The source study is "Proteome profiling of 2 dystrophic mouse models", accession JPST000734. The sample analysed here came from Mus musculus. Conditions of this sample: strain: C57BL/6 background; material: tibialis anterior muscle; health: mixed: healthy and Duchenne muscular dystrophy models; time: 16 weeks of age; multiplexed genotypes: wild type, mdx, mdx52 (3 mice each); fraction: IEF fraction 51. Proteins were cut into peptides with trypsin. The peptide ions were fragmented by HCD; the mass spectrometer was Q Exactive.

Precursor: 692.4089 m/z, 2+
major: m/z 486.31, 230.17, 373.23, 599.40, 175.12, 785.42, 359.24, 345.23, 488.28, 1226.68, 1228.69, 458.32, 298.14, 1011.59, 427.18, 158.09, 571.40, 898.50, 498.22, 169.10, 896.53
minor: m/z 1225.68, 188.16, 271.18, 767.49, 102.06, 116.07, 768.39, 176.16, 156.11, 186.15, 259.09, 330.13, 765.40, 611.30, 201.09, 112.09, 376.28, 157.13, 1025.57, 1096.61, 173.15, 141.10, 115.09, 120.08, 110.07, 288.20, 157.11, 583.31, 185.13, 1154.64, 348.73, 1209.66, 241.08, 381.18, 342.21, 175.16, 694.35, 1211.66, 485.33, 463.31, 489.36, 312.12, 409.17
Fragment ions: y1 175.12 | y2 288.20 | y3 359.24 | y4 488.28 | y7 785.42 | y8 898.50 | y9 1011.59 | b1 373.23 | b2 486.31 | b3 599.40 | b5 767.49 | b6 896.53 | b7 1025.57 | b8 1096.61 | y1-H2O 157.11 | y1-NH3 158.09 | y2-NH3 271.18 | y3-NH3 342.21 | y7-NH3 768.39 | a1 345.23 | a2 458.32 | a3 571.40 | internal PA-CO 141.10 | internal AL-CO 157.13 | internal PA 169.10 | internal AL 185.13 | internal AE 201.09 | internal EE-H2O 241.08 | internal EE 259.09 | internal PAE 298.14 | internal AEE-H2O 312.12 | internal AEE 330.13 | internal PAEE 427.18 | internal PAEEA 498.22 | internal PAEEAL 611.30 | imm E 102.06 | imm R-NH3 112.09 | whole tag 230.17
Suggested sequence: (+229.16)-E(+14.02)LIPAEEALR
Reliability: probable
Not ruled out: -
Molecular formula: C59[13C]4H107N14[15N]O19
Intensity explained: 83%
Backbone bonds with an ion: 8 of 9
Organism: Mus musculus
Residues the ladder does not order: P4-A5